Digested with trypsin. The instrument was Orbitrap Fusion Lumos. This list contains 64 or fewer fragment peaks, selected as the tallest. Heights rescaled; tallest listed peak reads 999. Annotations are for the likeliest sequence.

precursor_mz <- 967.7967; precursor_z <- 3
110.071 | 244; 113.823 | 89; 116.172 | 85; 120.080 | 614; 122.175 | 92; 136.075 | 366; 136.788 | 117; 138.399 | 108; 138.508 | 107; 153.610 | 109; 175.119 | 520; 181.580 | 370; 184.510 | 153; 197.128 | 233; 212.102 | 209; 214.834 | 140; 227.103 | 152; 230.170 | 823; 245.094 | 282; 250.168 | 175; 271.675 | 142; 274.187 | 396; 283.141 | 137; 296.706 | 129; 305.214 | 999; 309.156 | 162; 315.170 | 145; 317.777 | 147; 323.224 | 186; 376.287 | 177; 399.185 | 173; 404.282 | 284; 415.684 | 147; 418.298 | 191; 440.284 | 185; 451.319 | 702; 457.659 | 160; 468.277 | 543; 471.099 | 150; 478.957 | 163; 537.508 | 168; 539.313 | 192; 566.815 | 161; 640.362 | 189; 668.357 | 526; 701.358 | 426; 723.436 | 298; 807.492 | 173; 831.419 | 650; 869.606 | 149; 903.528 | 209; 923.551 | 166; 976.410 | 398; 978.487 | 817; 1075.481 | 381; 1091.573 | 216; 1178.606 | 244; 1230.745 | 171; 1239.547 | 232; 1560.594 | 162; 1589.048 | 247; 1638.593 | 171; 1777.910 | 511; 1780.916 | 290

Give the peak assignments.
y1 +R 175.119
y2 +V 274.187
y6 701.358
y8 +C[Carbamidomethyl]D 976.410
y9 +V 1075.481
b1 +[TMTpro]-Y 468.277
b2 +A 539.313
b3 +E 668.357
b4 +Y 831.419
b5 +F 978.487
b6 +I 1091.573
b7 +S 1178.606
a1 440.284
a3 640.362
F immonium 120.080
Y immonium 136.075
cleaved tag 305.214

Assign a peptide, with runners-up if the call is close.
[TMTpro]-YAEYFISPM[Oxidation]LQYVC[Carbamidomethyl]DNSPEVR
Confidence in the match: secure, 99%
Next best: none in contention

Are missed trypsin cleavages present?
No missed cleavages.

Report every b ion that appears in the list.
b1, b2, b3, b4, b5, b6 and b7.

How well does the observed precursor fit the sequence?
Taking 967.7968 as the calculated m/z, the error equals -0.1 ppm.

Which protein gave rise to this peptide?
Importin-5 (Ipo5, Q8BKC5), residues 902 to 922.